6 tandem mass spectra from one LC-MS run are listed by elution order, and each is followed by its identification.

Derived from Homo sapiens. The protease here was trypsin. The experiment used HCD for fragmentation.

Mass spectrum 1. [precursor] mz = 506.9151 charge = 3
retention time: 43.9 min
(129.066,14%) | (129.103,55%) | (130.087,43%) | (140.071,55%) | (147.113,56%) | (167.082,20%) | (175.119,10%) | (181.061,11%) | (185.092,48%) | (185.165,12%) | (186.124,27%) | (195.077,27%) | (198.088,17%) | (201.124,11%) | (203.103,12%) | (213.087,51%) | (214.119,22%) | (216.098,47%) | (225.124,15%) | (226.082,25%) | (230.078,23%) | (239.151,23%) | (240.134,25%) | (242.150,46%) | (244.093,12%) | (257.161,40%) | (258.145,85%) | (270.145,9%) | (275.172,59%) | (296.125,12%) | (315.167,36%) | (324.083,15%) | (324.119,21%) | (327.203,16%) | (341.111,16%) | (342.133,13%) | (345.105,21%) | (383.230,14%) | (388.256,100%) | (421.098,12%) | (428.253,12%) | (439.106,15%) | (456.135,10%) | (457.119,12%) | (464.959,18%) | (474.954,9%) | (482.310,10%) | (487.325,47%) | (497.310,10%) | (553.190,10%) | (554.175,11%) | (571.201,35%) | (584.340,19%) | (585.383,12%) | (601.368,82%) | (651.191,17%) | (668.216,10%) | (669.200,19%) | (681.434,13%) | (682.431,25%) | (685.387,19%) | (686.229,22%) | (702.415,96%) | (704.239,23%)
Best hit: ETENDDLTNVIQK
Estimated probability: 0.99
Other possibilities: nothing close
PTMs: none
Monoisotopic mass: 1517.7209 Da
Matched intensity: 67%
Bonds covered: 7 of 12
Order not fixed by the main ion series: E1-D6
Marked peaks:
(129.066,14%) unassigned | (129.103,55%) y1-H2O+ | (130.087,43%) y1-NH3+ | (140.071,55%) unassigned | (147.113,56%) y1+ | (167.082,20%) unassigned | (175.119,10%) unassigned | (181.061,11%) unassigned | (185.092,48%) unassigned | (185.165,12%) unassigned | (186.124,27%) internal-NV-CO | (195.077,27%) unassigned | (198.088,17%) internal-TN-H2O | (201.124,11%) unassigned | (203.103,12%) a2+ | (213.087,51%) b2-H2O+ | (214.119,22%) internal-NV | (216.098,47%) internal-TN | (225.124,15%) unassigned | (226.082,25%) internal-EN-H2O | (230.078,23%) internal-ND | (239.151,23%) unassigned | (240.134,25%) unassigned | (242.150,46%) internal-IQ | (244.093,12%) internal-EN | (257.161,40%) y2-H2O+ | (258.145,85%) y2-NH3+ | (270.145,9%) unassigned | (275.172,59%) y2+ | (296.125,12%) unassigned | (315.167,36%) internal-TNV | (324.083,15%) unassigned | (324.119,21%) unassigned | (327.203,16%) internal-NVI | (341.111,16%) unassigned | (342.133,13%) b3-H2O+ | (345.105,21%) internal-NDD | (383.230,14%) unassigned | (388.256,100%) y3+ | (421.098,12%) unassigned | (428.253,12%) internal-LTNV | (439.106,15%) unassigned | (456.135,10%) unassigned | (457.119,12%) unassigned | (464.959,18%) unassigned | (474.954,9%) unassigned | (482.310,10%) unassigned | (487.325,47%) y4+ | (497.310,10%) unassigned | (553.190,10%) unassigned | (554.175,11%) unassigned | (571.201,35%) b5-H2O+ | (584.340,19%) y5-NH3+ | (585.383,12%) unassigned | (601.368,82%) y5+ | (651.191,17%) unassigned | (668.216,10%) unassigned | (669.200,19%) unassigned | (681.434,13%) unassigned | (682.431,25%) unassigned | (685.387,19%) y6-NH3+ | (686.229,22%) b6-H2O+ | (702.415,96%) y6+ | (704.239,23%) b6+

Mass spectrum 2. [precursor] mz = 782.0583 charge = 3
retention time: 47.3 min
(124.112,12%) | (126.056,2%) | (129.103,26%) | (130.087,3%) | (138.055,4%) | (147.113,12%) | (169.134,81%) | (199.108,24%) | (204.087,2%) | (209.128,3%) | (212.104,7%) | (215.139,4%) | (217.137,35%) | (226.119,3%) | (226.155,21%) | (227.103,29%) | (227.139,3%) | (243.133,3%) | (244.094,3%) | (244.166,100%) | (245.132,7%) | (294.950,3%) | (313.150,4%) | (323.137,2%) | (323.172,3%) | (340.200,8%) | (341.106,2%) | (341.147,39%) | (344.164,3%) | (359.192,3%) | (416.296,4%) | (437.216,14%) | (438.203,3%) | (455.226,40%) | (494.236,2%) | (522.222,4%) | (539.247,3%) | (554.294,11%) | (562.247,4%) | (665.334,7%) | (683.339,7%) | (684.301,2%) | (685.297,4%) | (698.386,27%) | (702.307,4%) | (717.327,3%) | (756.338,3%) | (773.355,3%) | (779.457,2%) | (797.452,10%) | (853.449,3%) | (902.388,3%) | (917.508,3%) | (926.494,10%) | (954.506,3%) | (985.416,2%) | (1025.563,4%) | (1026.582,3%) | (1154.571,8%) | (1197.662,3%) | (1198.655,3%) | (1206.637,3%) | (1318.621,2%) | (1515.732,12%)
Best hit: LMPENPTYAETAVEVPNKDPK via the M+1 peak
Estimated probability: 0.90
Other possibilities: nothing close
PTMs: none
Monoisotopic mass: 2342.1464 Da
Matched intensity: 54%
Bonds covered: 8 of 20
Order not fixed by the main ion series: L1-M2, P3-A12, P16-K18
Marked peaks:
(124.112,12%) unassigned | (126.056,2%) unassigned | (129.103,26%) y1-H2O+ | (130.087,3%) y1-NH3+ | (138.055,4%) unassigned | (147.113,12%) y1+ | (169.134,81%) unassigned | (199.108,24%) unassigned | (204.087,2%) unassigned | (209.128,3%) unassigned | (212.104,7%) unassigned | (215.139,4%) unassigned | (217.137,35%) a2+ | (226.119,3%) unassigned | (226.155,21%) y2-H2O+ | (227.103,29%) unassigned | (227.139,3%) y2-NH3+ | (243.133,3%) unassigned | (244.094,3%) unassigned | (244.166,100%) y2+ | (245.132,7%) b2+ | (294.950,3%) unassigned | (313.150,4%) internal-NPT | (323.137,2%) internal-PEN-H2O | (323.172,3%) unassigned | (340.200,8%) internal-PNK | (341.106,2%) unassigned | (341.147,39%) internal-PEN | (344.164,3%) unassigned | (359.192,3%) y3+ | (416.296,4%) unassigned | (437.216,14%) unassigned | (438.203,3%) unassigned | (455.226,40%) internal-PNKD | (494.236,2%) unassigned | (522.222,4%) unassigned | (539.247,3%) internal-PENPT | (554.294,11%) unassigned | (562.247,4%) unassigned | (665.334,7%) unassigned | (683.339,7%) unassigned | (684.301,2%) unassigned | (685.297,4%) unassigned | (698.386,27%) y6+ | (702.307,4%) internal-PENPTY | (717.327,3%) unassigned | (756.338,3%) unassigned | (773.355,3%) unassigned | (779.457,2%) unassigned | (797.452,10%) y7+ | (853.449,3%) unassigned | (902.388,3%) unassigned | (917.508,3%) unassigned | (926.494,10%) y8+ | (954.506,3%) unassigned | (985.416,2%) unassigned | (1025.563,4%) y9+ | (1026.582,3%) unassigned | (1154.571,8%) unassigned | (1197.662,3%) unassigned | (1198.655,3%) unassigned | (1206.637,3%) unassigned | (1318.621,2%) unassigned | (1515.732,12%) unassigned

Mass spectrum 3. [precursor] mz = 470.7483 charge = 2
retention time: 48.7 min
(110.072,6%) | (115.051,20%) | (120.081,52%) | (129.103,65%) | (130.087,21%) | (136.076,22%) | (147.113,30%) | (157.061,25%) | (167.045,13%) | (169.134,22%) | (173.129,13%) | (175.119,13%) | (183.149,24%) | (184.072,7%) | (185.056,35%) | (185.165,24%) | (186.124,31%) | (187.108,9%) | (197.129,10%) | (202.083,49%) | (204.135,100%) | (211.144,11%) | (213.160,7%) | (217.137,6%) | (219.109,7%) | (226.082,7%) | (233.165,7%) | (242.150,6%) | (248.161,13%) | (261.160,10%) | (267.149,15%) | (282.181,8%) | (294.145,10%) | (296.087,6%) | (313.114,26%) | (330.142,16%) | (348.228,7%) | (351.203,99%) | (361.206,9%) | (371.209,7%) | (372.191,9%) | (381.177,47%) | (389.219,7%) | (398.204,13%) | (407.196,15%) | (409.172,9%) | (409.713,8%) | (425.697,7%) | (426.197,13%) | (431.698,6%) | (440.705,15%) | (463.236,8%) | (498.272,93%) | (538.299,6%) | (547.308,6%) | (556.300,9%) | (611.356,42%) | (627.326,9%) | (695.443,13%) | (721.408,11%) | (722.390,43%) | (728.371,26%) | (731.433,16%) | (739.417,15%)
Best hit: SNQLFFGK
Estimated probability: 0.99
Other possibilities: nothing close
PTMs: none
Monoisotopic mass: 939.4814 Da
Matched intensity: 59%
Bonds covered: 6 of 7
Order not fixed by the main ion series: S1-N2
Marked peaks:
(110.072,6%) unassigned | (115.051,20%) unassigned | (120.081,52%) imm F | (129.103,65%) y1-H2O+ | (130.087,21%) y1-NH3+ | (136.076,22%) unassigned | (147.113,30%) y1+ | (157.061,25%) unassigned | (167.045,13%) unassigned | (169.134,22%) unassigned | (173.129,13%) unassigned | (175.119,13%) unassigned | (183.149,24%) unassigned | (184.072,7%) b2-H2O+ | (185.056,35%) b2-NH3+ | (185.165,24%) unassigned | (186.124,31%) y2-H2O+ | (187.108,9%) y2-NH3+ | (197.129,10%) unassigned | (202.083,49%) b2+ | (204.135,100%) y2+ | (211.144,11%) unassigned | (213.160,7%) unassigned | (217.137,6%) unassigned | (219.109,7%) unassigned | (226.082,7%) unassigned | (233.165,7%) internal-LF-CO | (242.150,6%) internal-QL | (248.161,13%) unassigned | (261.160,10%) internal-LF | (267.149,15%) unassigned | (282.181,8%) unassigned | (294.145,10%) unassigned | (296.087,6%) unassigned | (313.114,26%) b3-NH3+ | (330.142,16%) b3+ | (348.228,7%) unassigned | (351.203,99%) y3+ | (361.206,9%) unassigned | (371.209,7%) unassigned | (372.191,9%) unassigned | (381.177,47%) unassigned | (389.219,7%) internal-QLF | (398.204,13%) unassigned | (407.196,15%) unassigned | (409.172,9%) unassigned | (409.713,8%) unassigned | (425.697,7%) unassigned | (426.197,13%) b4-NH3+ | (431.698,6%) unassigned | (440.705,15%) unassigned | (463.236,8%) unassigned | (498.272,93%) y4+ | (538.299,6%) unassigned | (547.308,6%) unassigned | (556.300,9%) unassigned | (611.356,42%) y5+ | (627.326,9%) unassigned | (695.443,13%) unassigned | (721.408,11%) unassigned | (722.390,43%) y6-NH3+ | (728.371,26%) unassigned | (731.433,16%) unassigned | (739.417,15%) y6+

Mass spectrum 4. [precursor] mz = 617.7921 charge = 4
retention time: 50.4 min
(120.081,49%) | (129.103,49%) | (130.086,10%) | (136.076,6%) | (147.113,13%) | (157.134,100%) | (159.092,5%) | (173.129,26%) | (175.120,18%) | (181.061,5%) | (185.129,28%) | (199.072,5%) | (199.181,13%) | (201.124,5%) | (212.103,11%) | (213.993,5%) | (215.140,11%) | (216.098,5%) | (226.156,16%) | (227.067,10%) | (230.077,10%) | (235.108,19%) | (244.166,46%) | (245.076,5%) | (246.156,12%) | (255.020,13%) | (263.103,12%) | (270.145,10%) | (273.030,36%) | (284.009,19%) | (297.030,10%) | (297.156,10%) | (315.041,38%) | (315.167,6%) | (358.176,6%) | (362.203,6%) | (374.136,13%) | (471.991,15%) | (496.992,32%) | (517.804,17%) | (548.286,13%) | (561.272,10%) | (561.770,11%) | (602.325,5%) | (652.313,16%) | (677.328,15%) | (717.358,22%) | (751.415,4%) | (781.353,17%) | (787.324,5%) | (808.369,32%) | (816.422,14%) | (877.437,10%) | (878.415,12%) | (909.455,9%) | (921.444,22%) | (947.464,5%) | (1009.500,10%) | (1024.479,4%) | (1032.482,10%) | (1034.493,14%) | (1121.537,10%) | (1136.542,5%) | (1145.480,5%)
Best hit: ALEDFADNIKNDPDKEYNMPK via the M+1 peak
Estimated probability: 0.85
Other possibilities: nothing close
PTMs: none
Monoisotopic mass: 2466.1373 Da
Matched intensity: 40%
Bonds covered: 8 of 20
Order not fixed by the main ion series: A1-L2, E3-D12, Y17-M19
Marked peaks:
(120.081,49%) imm F | (129.103,49%) y1-H2O+ | (130.086,10%) y1-NH3+ | (136.076,6%) imm Y | (147.113,13%) y1+ | (157.134,100%) a2+ | (159.092,5%) unassigned | (173.129,26%) unassigned | (175.120,18%) unassigned | (181.061,5%) unassigned | (185.129,28%) b2+ | (199.072,5%) unassigned | (199.181,13%) unassigned | (201.124,5%) unassigned | (212.103,11%) unassigned | (213.993,5%) unassigned | (215.140,11%) unassigned | (216.098,5%) unassigned | (226.156,16%) y2-H2O+ | (227.067,10%) unassigned | (230.077,10%) unassigned | (235.108,19%) unassigned | (244.166,46%) y2+ | (245.076,5%) unassigned | (246.156,12%) unassigned | (255.020,13%) unassigned | (263.103,12%) unassigned | (270.145,10%) unassigned | (273.030,36%) unassigned | (284.009,19%) unassigned | (297.030,10%) unassigned | (297.156,10%) unassigned | (315.041,38%) unassigned | (315.167,6%) unassigned | (358.176,6%) y3-NH3+ | (362.203,6%) unassigned | (374.136,13%) unassigned | (471.991,15%) unassigned | (496.992,32%) unassigned | (517.804,17%) unassigned | (548.286,13%) unassigned | (561.272,10%) y9++ | (561.770,11%) y9++ isotope | (602.325,5%) unassigned | (652.313,16%) y5+ | (677.328,15%) unassigned | (717.358,22%) unassigned | (751.415,4%) unassigned | (781.353,17%) y6+ | (787.324,5%) unassigned | (808.369,32%) unassigned | (816.422,14%) unassigned | (877.437,10%) unassigned | (878.415,12%) unassigned | (909.455,9%) y7+ | (921.444,22%) unassigned | (947.464,5%) unassigned | (1009.500,10%) unassigned | (1024.479,4%) y8+ | (1032.482,10%) unassigned | (1034.493,14%) unassigned | (1121.537,10%) y9+ | (1136.542,5%) unassigned | (1145.480,5%) unassigned

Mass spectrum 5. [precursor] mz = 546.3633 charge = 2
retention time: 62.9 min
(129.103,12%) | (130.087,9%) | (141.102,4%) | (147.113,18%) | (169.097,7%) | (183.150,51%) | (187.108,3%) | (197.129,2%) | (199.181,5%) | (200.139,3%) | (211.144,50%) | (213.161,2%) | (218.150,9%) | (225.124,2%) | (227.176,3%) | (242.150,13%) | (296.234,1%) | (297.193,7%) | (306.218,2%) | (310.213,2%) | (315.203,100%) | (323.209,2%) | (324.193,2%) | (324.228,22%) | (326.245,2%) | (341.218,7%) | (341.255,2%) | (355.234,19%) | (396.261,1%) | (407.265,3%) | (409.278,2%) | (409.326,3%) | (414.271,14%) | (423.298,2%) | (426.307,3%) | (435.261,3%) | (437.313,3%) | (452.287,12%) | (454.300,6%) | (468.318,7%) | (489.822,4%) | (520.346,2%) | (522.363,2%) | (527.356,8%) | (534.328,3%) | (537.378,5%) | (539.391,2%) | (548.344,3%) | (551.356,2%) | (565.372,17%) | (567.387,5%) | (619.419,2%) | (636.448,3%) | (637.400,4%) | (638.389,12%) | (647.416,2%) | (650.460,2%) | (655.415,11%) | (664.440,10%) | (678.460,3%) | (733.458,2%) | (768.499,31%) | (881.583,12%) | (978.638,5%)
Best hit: LPLLQLVPAK
Estimated probability: 0.99
Other possibilities: nothing close
PTMs: none
Monoisotopic mass: 1090.7114 Da
Matched intensity: 90%
Bonds covered: 9 of 9
Order not fixed by the main ion series: none
Marked peaks:
(129.103,12%) y1-H2O+ | (130.087,9%) y1-NH3+ | (141.102,4%) internal-PA-CO | (147.113,18%) y1+ | (169.097,7%) internal-PA | (183.150,51%) a2+ | (187.108,3%) unassigned | (197.129,2%) internal-VP | (199.181,5%) internal-LL-CO | (200.139,3%) y2-H2O+ | (211.144,50%) b2+ | (213.161,2%) internal-LV | (218.150,9%) y2+ | (225.124,2%) unassigned | (227.176,3%) internal-LL | (242.150,13%) internal-LQ | (296.234,1%) a3+ | (297.193,7%) y3-H2O+ | (306.218,2%) b3-H2O+ | (310.213,2%) internal-LVP | (315.203,100%) y3+ | (323.209,2%) unassigned | (324.193,2%) unassigned | (324.228,22%) b3+ | (326.245,2%) unassigned | (341.218,7%) internal-QLV | (341.255,2%) unassigned | (355.234,19%) internal-LLQ | (396.261,1%) y4-H2O+ | (407.265,3%) unassigned | (409.278,2%) unassigned | (409.326,3%) unassigned | (414.271,14%) y4+ | (423.298,2%) unassigned | (426.307,3%) unassigned | (435.261,3%) unassigned | (437.313,3%) b4+ | (452.287,12%) internal-PLLQ | (454.300,6%) internal-LQLV | (468.318,7%) internal-LLQL | (489.822,4%) y9++ | (520.346,2%) unassigned | (522.363,2%) unassigned | (527.356,8%) y5+ | (534.328,3%) unassigned | (537.378,5%) a5+ | (539.391,2%) unassigned | (548.344,3%) b5-NH3+ | (551.356,2%) unassigned | (565.372,17%) b5+ | (567.387,5%) unassigned | (619.419,2%) unassigned | (636.448,3%) unassigned | (637.400,4%) unassigned | (638.389,12%) y6-NH3+ | (647.416,2%) unassigned | (650.460,2%) a6+ | (655.415,11%) y6+ | (664.440,10%) internal-PLLQLV | (678.460,3%) b6+ | (733.458,2%) unassigned | (768.499,31%) y7+ | (881.583,12%) y8+ | (978.638,5%) y9+

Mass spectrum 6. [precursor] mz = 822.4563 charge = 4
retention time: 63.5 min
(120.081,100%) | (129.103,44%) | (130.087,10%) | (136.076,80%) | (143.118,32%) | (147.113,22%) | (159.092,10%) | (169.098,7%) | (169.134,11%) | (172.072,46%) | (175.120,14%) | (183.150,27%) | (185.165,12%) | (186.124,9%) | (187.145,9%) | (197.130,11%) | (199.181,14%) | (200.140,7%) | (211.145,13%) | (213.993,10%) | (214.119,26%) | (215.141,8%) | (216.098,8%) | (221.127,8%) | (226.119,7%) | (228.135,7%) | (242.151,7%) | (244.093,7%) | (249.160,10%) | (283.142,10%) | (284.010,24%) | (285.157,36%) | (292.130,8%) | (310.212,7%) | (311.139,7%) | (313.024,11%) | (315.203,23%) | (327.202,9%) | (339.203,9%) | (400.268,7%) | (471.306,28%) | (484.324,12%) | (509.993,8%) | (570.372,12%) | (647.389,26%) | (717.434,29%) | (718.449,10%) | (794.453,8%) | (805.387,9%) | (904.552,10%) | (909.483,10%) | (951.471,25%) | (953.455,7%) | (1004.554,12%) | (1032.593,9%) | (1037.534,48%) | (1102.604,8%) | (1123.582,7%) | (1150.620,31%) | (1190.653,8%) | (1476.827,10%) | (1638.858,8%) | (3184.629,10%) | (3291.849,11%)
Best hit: TRIIYFDQILVNVGNFFTLESVFVAPRK
Estimated probability: 0.99
Other possibilities: nothing close
PTMs: none
Monoisotopic mass: 3285.7914 Da
Matched intensity: 60%
Bonds covered: 14 of 27
Order not fixed by the main ion series: T1-I3, L10-N12, V13-L19, E20-V22, P26-R27
Marked peaks:
(120.081,100%) imm F | (129.103,44%) y1-H2O+ | (130.087,10%) y1-NH3+ | (136.076,80%) imm Y | (143.118,32%) unassigned | (147.113,22%) y1+ | (159.092,10%) unassigned | (169.098,7%) internal-AP | (169.134,11%) unassigned | (172.072,46%) internal-GN | (175.120,14%) unassigned | (183.150,27%) unassigned | (185.165,12%) unassigned | (186.124,9%) b3++ | (187.145,9%) internal-TL-CO | (197.130,11%) internal-TL-H2O | (199.181,14%) unassigned | (200.140,7%) unassigned | (211.145,13%) unassigned | (213.993,10%) unassigned | (214.119,26%) internal-VN | (215.141,8%) internal-TL | (216.098,8%) internal-DQ-CO | (221.127,8%) unassigned | (226.119,7%) unassigned | (228.135,7%) unassigned | (242.151,7%) internal-QI | (244.093,7%) internal-DQ | (249.160,10%) unassigned | (283.142,10%) internal-YF-CO | (284.010,24%) unassigned | (285.157,36%) unassigned | (292.130,8%) unassigned | (310.212,7%) unassigned | (311.139,7%) internal-YF | (313.024,11%) unassigned | (315.203,23%) unassigned | (327.202,9%) internal-LVN | (339.203,9%) unassigned | (400.268,7%) y3+ | (471.306,28%) y4+ | (484.324,12%) b4+ | (509.993,8%) unassigned | (570.372,12%) y5+ | (647.389,26%) b5+ | (717.434,29%) y6+ | (718.449,10%) unassigned | (794.453,8%) b6+ | (805.387,9%) unassigned | (904.552,10%) unassigned | (909.483,10%) b7+ | (951.471,25%) unassigned | (953.455,7%) unassigned | (1004.554,12%) unassigned | (1032.593,9%) y9+ | (1037.534,48%) b8+ | (1102.604,8%) unassigned | (1123.582,7%) unassigned | (1150.620,31%) b9+ | (1190.653,8%) unassigned | (1476.827,10%) b12+ | (1638.858,8%) unassigned | (3184.629,10%) unassigned | (3291.849,11%) unassigned